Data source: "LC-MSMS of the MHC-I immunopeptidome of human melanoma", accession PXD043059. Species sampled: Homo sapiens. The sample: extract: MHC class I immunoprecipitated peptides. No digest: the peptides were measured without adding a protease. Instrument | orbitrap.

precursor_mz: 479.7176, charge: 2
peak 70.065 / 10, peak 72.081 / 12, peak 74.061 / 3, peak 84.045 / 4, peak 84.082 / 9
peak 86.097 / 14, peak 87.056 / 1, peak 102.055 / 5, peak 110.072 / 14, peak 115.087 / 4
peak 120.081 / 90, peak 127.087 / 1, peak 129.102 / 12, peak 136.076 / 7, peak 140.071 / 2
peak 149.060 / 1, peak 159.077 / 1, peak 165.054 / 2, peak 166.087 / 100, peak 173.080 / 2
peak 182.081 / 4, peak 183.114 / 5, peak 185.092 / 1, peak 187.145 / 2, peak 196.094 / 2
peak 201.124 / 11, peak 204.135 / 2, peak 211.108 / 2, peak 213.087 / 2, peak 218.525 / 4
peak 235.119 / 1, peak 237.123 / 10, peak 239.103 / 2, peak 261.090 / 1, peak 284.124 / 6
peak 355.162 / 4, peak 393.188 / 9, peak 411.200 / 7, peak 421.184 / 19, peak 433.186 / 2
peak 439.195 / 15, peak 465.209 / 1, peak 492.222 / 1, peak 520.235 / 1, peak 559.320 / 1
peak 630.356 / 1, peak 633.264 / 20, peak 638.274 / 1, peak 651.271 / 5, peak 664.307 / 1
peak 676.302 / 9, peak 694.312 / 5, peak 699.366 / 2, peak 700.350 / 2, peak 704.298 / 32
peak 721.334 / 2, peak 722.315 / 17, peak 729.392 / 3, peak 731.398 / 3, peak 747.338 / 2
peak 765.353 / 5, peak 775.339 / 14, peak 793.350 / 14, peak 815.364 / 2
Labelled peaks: imm(P) = 70.065 | imm(T) = 74.061 | imm(E-18) = 84.045 | a1 = 102.055 | imm(H) = 110.072 | imm(F) = 120.081 | y1 = 166.087 | b2-18 = 213.087 | int. HP = 235.119 | y2 = 237.123 | b3-18 = 284.124 | int. PDAA = 355.162 | a4 = 411.200 | b4-18 = 421.184 | b4 = 439.195 | y5 = 520.235 | b6-18 = 633.264 | b6 = 651.271 | a7 = 694.312 | b7-18 = 704.298 | b7 = 722.315 | a8 = 765.353 | b8-18 = 775.339 | b8 = 793.350
Leading candidate: ETAHPDAAF
How sure: 95%
PTMs: none | Chemical formula: C42H59N11O15 | Explained intensity: 73% | Backbone bonds with an ion: 4 of 8 | Taxon: Homo sapiens | Residues the ladder does not order: E1-H4, P5-D6